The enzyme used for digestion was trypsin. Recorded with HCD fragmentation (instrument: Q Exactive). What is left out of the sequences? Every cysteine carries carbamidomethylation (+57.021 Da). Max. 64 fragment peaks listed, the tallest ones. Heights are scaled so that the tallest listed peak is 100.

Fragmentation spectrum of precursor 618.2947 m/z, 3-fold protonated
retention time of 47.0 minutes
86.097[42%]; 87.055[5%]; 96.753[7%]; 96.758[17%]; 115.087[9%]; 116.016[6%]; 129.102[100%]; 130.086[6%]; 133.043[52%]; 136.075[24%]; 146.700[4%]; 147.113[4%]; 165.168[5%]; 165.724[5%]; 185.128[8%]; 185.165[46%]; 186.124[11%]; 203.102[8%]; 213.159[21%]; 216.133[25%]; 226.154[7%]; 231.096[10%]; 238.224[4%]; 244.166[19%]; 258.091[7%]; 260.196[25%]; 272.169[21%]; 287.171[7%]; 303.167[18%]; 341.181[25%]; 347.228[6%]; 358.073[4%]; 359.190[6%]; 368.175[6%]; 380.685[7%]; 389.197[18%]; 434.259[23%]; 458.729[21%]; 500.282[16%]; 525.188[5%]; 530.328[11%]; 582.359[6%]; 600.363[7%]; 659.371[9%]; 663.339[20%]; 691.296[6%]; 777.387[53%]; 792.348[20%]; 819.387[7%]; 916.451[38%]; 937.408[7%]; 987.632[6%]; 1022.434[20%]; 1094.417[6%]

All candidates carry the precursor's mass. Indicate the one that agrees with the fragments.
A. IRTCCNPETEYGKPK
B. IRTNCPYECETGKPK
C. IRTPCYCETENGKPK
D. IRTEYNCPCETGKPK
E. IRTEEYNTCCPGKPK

D, which is IRTEYNCPCETGKPK. b and y ions that find a matching peak: 5 for A, 7 for B, 5 for C, 13 for D and 5 for E.

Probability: 99%
Annotated peaks: immonium L/I = 86.097 | immonium N = 87.055 | y1-H2O+ = 129.102 | y1-NH3+ = 130.086 | immonium C(cam) = 133.043 | immonium Y = 136.075 | y1+ = 147.113 | b3++ = 186.124 | y2-H2O+ = 226.154 | y2+ = 244.166 | internal TGK = 287.171 | b6-NH3++ = 380.685 | b6++ = 389.197 | y8++ = 458.729 | b4+ = 500.282 | y5+ = 530.328 | y6+ = 659.371 | b5+ = 663.339 | b6+ = 777.387 | y13++ = 792.348 | y8+ = 916.451 | b7+ = 937.408